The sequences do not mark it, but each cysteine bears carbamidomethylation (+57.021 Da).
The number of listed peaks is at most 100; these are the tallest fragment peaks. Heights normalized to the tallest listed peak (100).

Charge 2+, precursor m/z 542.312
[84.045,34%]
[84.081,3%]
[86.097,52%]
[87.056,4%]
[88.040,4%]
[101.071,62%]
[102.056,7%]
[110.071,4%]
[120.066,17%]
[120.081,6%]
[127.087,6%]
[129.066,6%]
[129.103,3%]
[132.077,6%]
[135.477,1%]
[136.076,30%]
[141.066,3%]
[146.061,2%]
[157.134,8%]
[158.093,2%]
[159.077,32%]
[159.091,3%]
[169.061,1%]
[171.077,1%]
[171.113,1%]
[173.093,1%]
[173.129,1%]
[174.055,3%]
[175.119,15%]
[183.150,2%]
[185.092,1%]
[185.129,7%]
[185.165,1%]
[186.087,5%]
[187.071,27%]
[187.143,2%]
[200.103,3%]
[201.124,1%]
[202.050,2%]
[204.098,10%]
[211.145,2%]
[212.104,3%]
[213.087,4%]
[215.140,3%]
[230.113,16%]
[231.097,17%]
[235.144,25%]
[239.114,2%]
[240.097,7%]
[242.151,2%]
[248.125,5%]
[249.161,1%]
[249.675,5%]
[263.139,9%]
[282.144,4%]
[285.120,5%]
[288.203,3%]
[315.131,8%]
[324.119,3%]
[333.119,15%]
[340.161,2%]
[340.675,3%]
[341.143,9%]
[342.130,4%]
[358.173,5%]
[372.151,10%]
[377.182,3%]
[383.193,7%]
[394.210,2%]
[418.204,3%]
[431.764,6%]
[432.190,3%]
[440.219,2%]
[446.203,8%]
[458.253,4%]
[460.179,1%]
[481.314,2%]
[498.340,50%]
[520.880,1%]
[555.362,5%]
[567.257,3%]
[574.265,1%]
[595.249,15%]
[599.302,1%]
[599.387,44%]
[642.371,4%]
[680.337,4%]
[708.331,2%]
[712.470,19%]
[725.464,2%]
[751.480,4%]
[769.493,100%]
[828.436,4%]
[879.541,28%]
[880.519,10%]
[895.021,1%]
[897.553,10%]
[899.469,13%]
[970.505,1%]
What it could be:
#1 DAQGLTPILR [0.99]
Modified residues: none
Calculated mass: 1082.6084 Da
Matched intensity: 58%
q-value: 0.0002
Protein: Aromatic-amino-acid aminotransferase (phhC, P43336)
Species: Pseudomonas aeruginosa
Stretches of unproven order: D1-A2, P7-I8
Ions assigned: y1+ +R 175.12, y2+ +L 288.20, y4+ +PI 498.34, y5+ +T 599.39, y6+ +L 712.47, y7+ +G 769.49, y8+ +Q 897.55, b2+ +DA 187.07, b3+ +Q 315.13, b4+ +G 372.15, y1-NH3+ 158.09, y4-NH3+ 481.31, y7-H2O+ 751.48, y8-H2O+ 879.54, y8-NH3+ 880.52, b2-H2O+ 169.06, a1+ 88.04, a2+ 159.08, int(GL) 171.11, int(PI-CO) 183.15, int(QG) 186.09, int(LT-CO) 187.14, int(AQ) 200.10, int(PI) 211.15, int(LT) 215.14, imm(Q-NH3) 84.05, imm(L/I) 86.10, imm(Q) 101.07

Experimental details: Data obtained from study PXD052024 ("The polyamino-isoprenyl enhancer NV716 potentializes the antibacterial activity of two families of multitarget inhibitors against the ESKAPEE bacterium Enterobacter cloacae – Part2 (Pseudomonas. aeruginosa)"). Species sampled: Pseudomonas aeruginosa BWHPSA046. Experimental condition: strain: PAO1; material: total cell lysate; extract: streptavidin enrichment of desthiobiotin-clicked proteins. Digestion of the proteins employed trypsin. Source instrument: Q Exactive Plus. Multiply charged fragments may be listed at their singly charged m/z, since the data were charge-deconvoluted.